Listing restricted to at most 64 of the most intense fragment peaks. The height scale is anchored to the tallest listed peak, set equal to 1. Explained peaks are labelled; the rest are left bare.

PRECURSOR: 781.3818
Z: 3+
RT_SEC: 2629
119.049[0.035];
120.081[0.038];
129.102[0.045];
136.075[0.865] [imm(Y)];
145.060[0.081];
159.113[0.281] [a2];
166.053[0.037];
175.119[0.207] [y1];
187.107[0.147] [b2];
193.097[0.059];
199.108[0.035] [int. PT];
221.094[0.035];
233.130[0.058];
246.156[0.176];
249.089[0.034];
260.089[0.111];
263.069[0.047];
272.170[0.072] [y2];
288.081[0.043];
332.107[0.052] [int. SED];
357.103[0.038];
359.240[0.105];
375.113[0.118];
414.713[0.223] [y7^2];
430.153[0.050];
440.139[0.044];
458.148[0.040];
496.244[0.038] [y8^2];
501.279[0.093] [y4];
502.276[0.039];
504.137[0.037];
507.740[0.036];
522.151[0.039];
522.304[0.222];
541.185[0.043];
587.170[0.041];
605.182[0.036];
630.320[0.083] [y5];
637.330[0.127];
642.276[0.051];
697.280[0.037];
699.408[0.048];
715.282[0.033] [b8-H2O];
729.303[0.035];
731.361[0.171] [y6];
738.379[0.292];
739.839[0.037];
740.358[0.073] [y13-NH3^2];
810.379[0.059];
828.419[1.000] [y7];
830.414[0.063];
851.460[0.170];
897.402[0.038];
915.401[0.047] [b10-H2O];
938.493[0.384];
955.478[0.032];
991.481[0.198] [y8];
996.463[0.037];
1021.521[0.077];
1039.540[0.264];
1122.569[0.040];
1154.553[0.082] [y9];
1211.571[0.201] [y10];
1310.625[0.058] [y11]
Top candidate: SVSEDGGTLSVVGYYPTETQPR
How sure: high, 99%
PTMs: none
Chemical formula: C101H156N26O38
Calculated monoisotopic mass: 2341.1074 Da
Error: +6.9 ppm
Share of listed intensity explained: 53%
Cleavages seen: 11 of 21
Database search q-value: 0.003
Stretches of unproven order: S1-V2, S3-V11, T19-Q20

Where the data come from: The protease here was trypsin. The instrument in this experiment was Q Exactive; ions were fragmented by HCD.